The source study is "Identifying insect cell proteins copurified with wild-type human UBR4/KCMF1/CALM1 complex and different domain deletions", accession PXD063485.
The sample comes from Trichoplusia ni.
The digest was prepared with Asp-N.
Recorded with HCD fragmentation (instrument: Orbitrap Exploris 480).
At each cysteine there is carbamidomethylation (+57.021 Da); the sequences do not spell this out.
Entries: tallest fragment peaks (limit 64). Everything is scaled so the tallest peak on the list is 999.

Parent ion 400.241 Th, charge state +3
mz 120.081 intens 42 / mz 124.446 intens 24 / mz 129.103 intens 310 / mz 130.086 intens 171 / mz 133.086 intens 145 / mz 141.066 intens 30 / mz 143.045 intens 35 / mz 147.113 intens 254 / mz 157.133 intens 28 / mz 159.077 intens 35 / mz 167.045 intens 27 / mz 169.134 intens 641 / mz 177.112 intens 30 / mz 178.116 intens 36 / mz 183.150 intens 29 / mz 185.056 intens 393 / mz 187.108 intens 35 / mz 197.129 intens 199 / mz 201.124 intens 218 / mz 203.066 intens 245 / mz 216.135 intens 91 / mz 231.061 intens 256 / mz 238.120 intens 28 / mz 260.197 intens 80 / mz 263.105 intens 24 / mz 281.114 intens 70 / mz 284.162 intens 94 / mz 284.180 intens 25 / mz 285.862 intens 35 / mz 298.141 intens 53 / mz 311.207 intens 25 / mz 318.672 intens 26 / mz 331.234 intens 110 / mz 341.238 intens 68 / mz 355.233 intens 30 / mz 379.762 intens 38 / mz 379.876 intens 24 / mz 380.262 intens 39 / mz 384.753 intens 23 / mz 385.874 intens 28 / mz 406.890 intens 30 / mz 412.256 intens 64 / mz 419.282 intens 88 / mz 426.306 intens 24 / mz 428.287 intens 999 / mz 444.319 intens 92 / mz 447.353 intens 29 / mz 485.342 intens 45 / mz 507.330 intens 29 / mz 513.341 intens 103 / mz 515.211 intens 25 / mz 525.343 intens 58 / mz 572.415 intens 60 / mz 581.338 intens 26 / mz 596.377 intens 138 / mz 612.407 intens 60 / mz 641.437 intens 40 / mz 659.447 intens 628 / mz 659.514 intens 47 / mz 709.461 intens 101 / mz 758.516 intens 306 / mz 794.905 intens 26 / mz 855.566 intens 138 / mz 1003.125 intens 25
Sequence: DDIPVSKIAIK
Reliability: 99%
Molecular formula: C54H95N13O17
Calculated monoisotopic mass: 1197.6969 Da
Protein's organism: Trichoplusia ni
Labelled peaks: y1-H2O (129.103) | y1-NH3 (130.086) | y1 (147.113) | int(PV-CO) (169.134) | int(VS) (187.108) | int(PV) (197.129) | a2 (203.066) | int(SK) (216.135) | b2 (231.061) | y2 (260.197) | int(PVS) (284.162) | y8 3+ (285.862) | y3 (331.234) | y7 2+ (379.762) | int(PVSK) (412.256) | y8-H2O 2+ (419.282) | y4-H2O (426.306) | y8 2+ (428.287) | y4 (444.319) | int(PVSKI) (525.343) | y5 (572.415) | int(PVSKIA) (596.377) | y6-H2O (641.437) | y6 (659.447) | y7 (758.516) | y8 (855.566)